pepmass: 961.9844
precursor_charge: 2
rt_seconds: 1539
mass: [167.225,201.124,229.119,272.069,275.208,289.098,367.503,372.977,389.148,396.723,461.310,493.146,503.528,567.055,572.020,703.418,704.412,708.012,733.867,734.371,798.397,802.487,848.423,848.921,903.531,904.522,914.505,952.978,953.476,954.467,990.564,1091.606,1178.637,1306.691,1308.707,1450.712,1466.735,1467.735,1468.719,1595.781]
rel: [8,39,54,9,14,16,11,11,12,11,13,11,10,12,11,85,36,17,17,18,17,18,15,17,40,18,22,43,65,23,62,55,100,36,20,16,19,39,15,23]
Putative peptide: EVVEC[+57.0215]QSTSTVGGQSVKK (0.90)
Monoisotopic mass: 1921.9415 Da; Protein: Remodeling and spacing factor 1 (RSF1, Q96T23); Position in protein: 646-663; Protein's organism: Homo sapiens; Observed mass: 1921.954 Da; Residues whose order the peaks leave open: E1-V2, G12-Q14, S15-V16
Fragment matches:
| m/z | ion |
|---|---|
| 201.12 | a2 |
| 229.12 | b2 |
| 275.21 | y2 |
| 289.10 | C[+57.0215]Q internal |
| 389.15 | VEC[+57.0215] internal |
| 461.31 | y4 |
| 703.42 | y7 |
| 733.87 | y14++ |
| 734.37 | y14++ isotope |
| 798.40 | y15++ |
| 802.49 | y8 |
| 903.53 | y9 |
| 952.98 | parent-H2O++ |
| 953.48 | parent-NH3++ |
| 990.56 | y10 |
| 1091.61 | y11 |
| 1178.64 | y12 |
| 1306.69 | y13 |
| 1466.74 | y14 |
| 1595.78 | y15 |

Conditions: The sample under study is from Homo sapiens. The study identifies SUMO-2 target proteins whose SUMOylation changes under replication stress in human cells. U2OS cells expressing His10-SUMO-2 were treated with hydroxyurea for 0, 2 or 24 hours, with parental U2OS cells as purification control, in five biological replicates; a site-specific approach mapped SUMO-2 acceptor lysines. Sample details: strain: U2OS; treatment: hydroxyurea; time: 24 h; extract: His10-SUMO-2 conjugate purification (denaturing). The peptides result from digestion with trypsin. The data were collected using HCD fragmentation.